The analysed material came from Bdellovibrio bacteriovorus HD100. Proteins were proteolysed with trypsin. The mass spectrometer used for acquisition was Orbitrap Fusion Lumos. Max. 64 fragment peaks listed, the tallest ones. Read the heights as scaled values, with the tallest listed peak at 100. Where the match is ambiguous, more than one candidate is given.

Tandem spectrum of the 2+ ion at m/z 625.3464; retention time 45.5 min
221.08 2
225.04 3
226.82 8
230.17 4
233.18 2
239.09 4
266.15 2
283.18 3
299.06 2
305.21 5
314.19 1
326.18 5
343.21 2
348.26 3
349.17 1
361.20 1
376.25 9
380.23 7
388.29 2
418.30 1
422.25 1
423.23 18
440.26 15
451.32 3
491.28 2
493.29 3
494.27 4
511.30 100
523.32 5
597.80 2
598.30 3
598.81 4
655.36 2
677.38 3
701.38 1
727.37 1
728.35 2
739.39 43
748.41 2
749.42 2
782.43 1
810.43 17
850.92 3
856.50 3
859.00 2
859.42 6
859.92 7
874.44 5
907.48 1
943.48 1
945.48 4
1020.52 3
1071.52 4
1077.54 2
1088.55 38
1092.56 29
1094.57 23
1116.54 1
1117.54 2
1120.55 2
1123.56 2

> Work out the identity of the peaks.
266.15: APP internal | 305.21: cleaved tag | 326.18: y3-NH3 | 343.21: y3 | 348.26: a1 | 376.25: b1 | 422.25: y4-H2O | 423.23: y4-NH3 | 440.26: y4 | 494.27: y5-NH3 | 511.30: y5 | 523.32: b2 | 727.37: y7 | 739.39: b4 | 782.43: a5 | 810.43: b5 | 874.44: y8 | 907.48: b6

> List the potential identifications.
[TMTpro]-AFTDAPPAR
Chance of being right: 0.99

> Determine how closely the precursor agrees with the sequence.
That is an error of -0.4 ppm, since the calculated m/z is 625.3466.

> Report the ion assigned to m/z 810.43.
Peak at m/z 810.43, assigned b5: the first 5 residues (AFTDA), charge 1+.